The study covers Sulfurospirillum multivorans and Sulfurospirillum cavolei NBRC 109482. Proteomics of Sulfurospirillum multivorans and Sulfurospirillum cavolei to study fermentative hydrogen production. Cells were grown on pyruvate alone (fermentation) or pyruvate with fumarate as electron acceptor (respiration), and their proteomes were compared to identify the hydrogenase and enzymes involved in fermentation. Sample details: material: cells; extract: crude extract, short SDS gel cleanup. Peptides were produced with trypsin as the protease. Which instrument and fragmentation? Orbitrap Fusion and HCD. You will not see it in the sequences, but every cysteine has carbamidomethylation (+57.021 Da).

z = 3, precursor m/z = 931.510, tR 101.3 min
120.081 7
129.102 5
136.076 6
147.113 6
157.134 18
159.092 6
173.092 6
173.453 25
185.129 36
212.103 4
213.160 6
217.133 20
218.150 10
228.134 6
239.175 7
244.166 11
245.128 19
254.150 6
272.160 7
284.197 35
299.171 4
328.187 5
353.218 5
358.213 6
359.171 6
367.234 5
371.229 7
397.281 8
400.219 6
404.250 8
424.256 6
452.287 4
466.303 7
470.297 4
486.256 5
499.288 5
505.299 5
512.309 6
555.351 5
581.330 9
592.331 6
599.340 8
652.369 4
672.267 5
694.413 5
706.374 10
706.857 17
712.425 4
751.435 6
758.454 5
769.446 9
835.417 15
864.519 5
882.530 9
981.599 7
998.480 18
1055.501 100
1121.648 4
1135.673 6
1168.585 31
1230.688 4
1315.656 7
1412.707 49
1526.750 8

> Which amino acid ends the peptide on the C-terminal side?
It is lysine (K).

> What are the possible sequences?
ALVLN[+0.9840]SIGLVTALNPFIGYENSTSVAK
Match confidence: 0.99

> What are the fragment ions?
m/z 147.113: y(1)
m/z 218.150: y(2)
m/z 404.250: y(4)
m/z 505.299: y(5)
m/z 592.331: y(6)
m/z 706.374: y(7)
m/z 835.417: y(8)
m/z 998.480: y(9)
m/z 1055.501: y(10)
m/z 1168.585: y(11)
m/z 1315.656: y(12)
m/z 1412.707: y(13)
m/z 706.857: y(13)++
m/z 1526.750: y(14)
m/z 185.129: b(2)
m/z 284.197: b(3)
m/z 397.281: b(4)
m/z 512.309: b(5)
m/z 599.340: b(6)
m/z 712.425: b(7)
m/z 769.446: b(8)
m/z 882.530: b(9)
m/z 981.599: b(10)
m/z 129.102: y(1)-H2O
m/z 581.330: b(6)-H2O
m/z 694.413: b(7)-H2O
m/z 751.435: b(8)-H2O
m/z 864.519: b(9)-H2O
m/z 1135.673: b(12)-H2O
m/z 157.134: a(2)
m/z 173.092: internal TA
m/z 212.103: internal NP
m/z 213.160: internal LV
m/z 217.133: internal PF-CO
m/z 228.134: internal LN
m/z 245.128: internal PF
m/z 254.150: internal VTA-H2O
m/z 272.160: internal VTA
m/z 299.171: internal ALN
m/z 328.187: internal VLN[+0.9840]
m/z 358.213: internal PFI
m/z 359.171: internal NPF
m/z 371.229: internal SIGL
m/z 400.219: internal TALN
m/z 120.081: imm. F
m/z 136.076: imm. Y

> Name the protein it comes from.
Aspartate ammonia-lyase (aspA2, A0AA86E0R0, Sulfurospirillum multivorans), residues 400 to 426.

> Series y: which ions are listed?
y1, y2, y4, y5, y6, y7, y8, y9, y10, y11, y12, y13 and y14.